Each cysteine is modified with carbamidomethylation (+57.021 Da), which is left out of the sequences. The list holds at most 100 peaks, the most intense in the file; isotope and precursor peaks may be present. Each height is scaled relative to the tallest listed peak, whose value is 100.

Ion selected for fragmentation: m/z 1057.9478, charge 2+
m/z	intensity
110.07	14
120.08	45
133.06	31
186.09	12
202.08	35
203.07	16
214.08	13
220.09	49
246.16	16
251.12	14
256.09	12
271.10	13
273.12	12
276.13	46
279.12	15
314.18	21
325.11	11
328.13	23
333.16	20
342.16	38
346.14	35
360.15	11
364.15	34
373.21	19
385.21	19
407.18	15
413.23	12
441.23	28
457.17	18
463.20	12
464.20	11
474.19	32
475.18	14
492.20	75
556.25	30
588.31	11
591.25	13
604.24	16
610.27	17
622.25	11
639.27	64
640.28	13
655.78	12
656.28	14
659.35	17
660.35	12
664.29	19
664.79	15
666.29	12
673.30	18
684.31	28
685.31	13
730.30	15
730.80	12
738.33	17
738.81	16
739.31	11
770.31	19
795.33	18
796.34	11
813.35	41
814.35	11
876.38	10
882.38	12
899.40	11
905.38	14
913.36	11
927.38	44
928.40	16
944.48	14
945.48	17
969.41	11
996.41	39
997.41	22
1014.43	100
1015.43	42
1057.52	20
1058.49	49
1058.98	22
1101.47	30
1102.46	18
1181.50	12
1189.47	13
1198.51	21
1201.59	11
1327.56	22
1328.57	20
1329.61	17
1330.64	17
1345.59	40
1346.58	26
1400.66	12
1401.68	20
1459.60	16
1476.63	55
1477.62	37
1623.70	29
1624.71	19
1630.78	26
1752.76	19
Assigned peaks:
133.06	y1 +N
220.09	y2 +S
364.15	y4 +GS
492.20	y5 +Q
639.27	y6 +F
770.31	y7 +M
1101.47	y10 +PSF
342.16	b3 +FGH
441.23	b4 +V
556.25	b5 +D
684.31	b6 +Q
813.35	b7 +E
1014.43	b9 +NS
1198.51	b11 +PS
1345.59	b12 +F
673.30	b12^2
1476.63	b13 +M
738.81	b13^2
1623.70	b14 +F
876.38	b15^2 +Q
202.08	y2-H2O
203.07	y2-NH3
346.14	y4-H2O
474.19	y5-H2O
475.18	y5-NH3
622.25	y6-NH3
666.29	b6-H2O
795.33	b7-H2O
996.41	b9-H2O
1181.50	b11-NH3
591.25	b11-NH3^2
1327.56	b12-H2O
664.29	b12-H2O^2
1459.60	b13-NH3
730.30	b13-NH3^2
413.23	a4
186.09	int QG
251.12	int FM-CO
273.12	int QGS
276.13	int FQ
279.12	int FM
333.16	int FQG
360.15	int QGSS
407.18	int MFQ
463.20	int PSFM
464.20	int MFQG
610.27	int PSFMF
738.33	int PSFMFQ
110.07	Imm-H
120.08	Imm-F
640.28	y6 isotope
664.79	b12-H2O^2 isotope
685.31	b6 isotope
730.80	b13-NH3^2 isotope
739.31	b13^2 isotope
796.34	b7-H2O isotope
814.35	b7 isotope
997.41	b9-H2O isotope
1015.43	b9 isotope
1102.46	y10 isotope
1328.57	b12-H2O isotope
1477.62	b13 isotope
1624.71	b14 isotope
Leading candidate: FGHVDQENSPSFMFQGSSN
Probability correct: 0.99
Mods: none | Precursor mass error: +0.5 ppm | Explained intensity: 71% | Bonds covered: 13 of 18 | Protein's organism: Homo sapiens

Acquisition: The sample is from Homo sapiens. The peptide ions were fragmented by HCD.